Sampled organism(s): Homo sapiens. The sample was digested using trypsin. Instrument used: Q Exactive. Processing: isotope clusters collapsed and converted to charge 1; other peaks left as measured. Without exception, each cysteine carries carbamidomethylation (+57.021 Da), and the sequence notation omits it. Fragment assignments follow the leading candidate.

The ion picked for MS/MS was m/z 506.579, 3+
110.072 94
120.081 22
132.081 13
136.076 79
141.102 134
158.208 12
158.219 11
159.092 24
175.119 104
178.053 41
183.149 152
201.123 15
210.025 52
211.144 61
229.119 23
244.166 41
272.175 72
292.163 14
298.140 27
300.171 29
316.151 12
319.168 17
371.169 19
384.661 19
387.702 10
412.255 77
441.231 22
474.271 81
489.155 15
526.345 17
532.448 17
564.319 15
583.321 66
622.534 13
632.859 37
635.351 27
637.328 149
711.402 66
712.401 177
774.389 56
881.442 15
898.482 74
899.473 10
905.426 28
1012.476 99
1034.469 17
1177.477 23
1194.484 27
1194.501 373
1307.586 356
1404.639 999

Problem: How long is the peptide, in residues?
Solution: 12 residues in total.

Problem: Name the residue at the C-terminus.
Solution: Arginine, i.e. R.

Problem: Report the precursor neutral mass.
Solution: Mass (neutral) 1516.715 Da, computed as (m/z − 1.00728) × 3.

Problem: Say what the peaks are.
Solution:
175.119	y1 +R
474.271	y4 +ALD
637.328	y5 +Y
319.168	y5++
774.389	y6 +H
387.702	y6++
905.426	y7 +M
1034.469	y8 +E
1194.501	y9 +C
1307.586	y10 +L
1404.639	y11 +P
211.144	b2 +LP
1177.477	y9-NH3
183.149	a2
201.123	LD-CO internal
229.119	LD internal
110.072	H immonium
136.076	Y immonium

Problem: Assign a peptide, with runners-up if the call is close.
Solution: LPLCEMHYALDR
Certainty: almost certain